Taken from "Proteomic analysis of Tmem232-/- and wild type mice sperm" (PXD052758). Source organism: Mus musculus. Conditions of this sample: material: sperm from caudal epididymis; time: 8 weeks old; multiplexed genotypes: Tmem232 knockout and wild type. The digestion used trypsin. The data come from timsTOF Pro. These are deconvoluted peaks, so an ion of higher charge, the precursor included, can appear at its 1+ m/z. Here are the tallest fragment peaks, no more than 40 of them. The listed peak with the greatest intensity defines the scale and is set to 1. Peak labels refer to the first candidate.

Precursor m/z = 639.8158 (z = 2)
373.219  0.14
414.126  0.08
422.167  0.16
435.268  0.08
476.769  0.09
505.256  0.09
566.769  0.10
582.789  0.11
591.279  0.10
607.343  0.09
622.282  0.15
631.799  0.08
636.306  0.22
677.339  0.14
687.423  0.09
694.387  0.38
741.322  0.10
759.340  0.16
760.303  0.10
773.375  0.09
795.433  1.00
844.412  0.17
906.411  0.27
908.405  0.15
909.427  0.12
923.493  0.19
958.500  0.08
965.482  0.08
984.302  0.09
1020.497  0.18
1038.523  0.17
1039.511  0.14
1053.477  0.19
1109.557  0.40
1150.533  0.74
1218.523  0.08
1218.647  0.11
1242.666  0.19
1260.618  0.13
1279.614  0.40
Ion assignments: y(9) at 1150.533 | y(7) at 906.411 | y(8) at 1053.477 | y(3) at 422.167 | y(6) at 759.340 | y(5) at 622.282 | b(3) at 373.219 | b(9)++ at 566.769 | y(6)-H2O at 741.322
Match: KPFFHSLC[Carbamidomethyl]DK, almost certain, 99%
Chemical formula: C59H87N15O15S; Error: -4.4 ppm; Bonds covered: 7 of 9; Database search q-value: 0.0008; From protein: Thioredoxin (Txn, P10639); Position in protein: 39-48; Observed mass: 1277.617 Da